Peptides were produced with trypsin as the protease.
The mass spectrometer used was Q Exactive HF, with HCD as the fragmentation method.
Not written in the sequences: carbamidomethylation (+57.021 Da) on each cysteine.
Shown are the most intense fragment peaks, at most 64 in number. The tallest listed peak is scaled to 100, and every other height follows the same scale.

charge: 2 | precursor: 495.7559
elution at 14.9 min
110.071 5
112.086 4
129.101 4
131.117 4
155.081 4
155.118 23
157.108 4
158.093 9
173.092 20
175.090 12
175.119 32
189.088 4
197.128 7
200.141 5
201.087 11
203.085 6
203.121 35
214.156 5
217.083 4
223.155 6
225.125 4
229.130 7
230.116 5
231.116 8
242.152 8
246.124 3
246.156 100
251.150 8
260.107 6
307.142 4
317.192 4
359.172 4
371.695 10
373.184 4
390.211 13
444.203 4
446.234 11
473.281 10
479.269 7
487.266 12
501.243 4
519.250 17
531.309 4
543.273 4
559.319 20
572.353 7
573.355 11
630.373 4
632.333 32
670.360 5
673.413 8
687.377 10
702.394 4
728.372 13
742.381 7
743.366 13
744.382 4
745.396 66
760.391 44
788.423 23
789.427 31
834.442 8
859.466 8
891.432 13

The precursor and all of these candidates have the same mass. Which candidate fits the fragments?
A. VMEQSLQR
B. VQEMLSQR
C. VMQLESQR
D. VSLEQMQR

Candidate C: VMQLESQR. The b and y ion matches total 4 for A, 3 for B, 8 for C and 2 for D.

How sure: very high, 99%
Annotation:
175.119 y1
390.211 y3
519.250 y4
632.333 y5
760.391 y6
891.432 y7
231.116 b2
359.172 b3
157.108 y1-H2O
158.093 y1-NH3
373.184 y3-NH3
501.243 y4-H2O
742.381 y6-H2O
743.366 y6-NH3
371.695 y6-H2O++
203.121 a2
112.086 imm(R-NH3)
Probably mixed in: RFQVVDAR (2+, m/z 495.78): y2 246.156, y5 559.319, b5 630.373, y6 687.377, b6 745.396, y7 834.442